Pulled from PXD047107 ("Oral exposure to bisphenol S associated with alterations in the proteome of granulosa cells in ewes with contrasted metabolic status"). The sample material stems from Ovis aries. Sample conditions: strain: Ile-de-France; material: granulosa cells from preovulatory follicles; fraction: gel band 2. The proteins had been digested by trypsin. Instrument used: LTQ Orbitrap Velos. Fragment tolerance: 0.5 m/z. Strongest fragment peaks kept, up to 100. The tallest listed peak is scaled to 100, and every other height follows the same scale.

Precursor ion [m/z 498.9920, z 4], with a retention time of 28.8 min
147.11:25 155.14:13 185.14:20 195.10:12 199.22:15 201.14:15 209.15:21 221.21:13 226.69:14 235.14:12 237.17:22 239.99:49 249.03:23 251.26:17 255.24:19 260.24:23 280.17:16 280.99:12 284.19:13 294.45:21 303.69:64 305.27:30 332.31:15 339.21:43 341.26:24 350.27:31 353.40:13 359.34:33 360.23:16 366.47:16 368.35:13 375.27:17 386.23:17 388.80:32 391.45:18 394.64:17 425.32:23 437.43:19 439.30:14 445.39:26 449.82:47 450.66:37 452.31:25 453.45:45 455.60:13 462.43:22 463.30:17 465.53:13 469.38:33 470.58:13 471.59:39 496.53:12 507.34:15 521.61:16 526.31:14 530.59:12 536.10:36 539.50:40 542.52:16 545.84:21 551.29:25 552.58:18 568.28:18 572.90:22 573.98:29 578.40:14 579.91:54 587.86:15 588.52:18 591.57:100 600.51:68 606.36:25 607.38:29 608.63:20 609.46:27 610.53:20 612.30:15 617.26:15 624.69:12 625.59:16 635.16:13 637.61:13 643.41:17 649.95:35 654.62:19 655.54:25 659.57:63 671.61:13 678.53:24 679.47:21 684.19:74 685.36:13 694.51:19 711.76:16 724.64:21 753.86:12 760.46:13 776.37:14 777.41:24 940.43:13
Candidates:
1. QQTEHAVEGDC[Propionamide]DIHVLK [probable, 90%]
Calculated monoisotopic mass: 1991.9371 Da | Mass error: +0.9 ppm | Explained intensity: 19% | Bonds covered: 11 of 16 | Precursor neutral mass: 1991.939 Da | Order not fixed by the main ion series: T3-E4, H5-A6, C11-D12, I13-H14
Matched peaks: 147.11 (y1) | 260.24 (y2) | 305.27 (y5²⁺) | 359.34 (y3) | 449.82 (y7²⁺) | 462.43 (b8²⁺) | 507.34 (y8²⁺) | 536.10 (y9²⁺) | 579.91 (y15³⁺) | 600.51 (y10²⁺) | 609.46 (y5) | 649.95 (y11²⁺) | 753.86 (y13²⁺) | 776.37 (b7-H2O)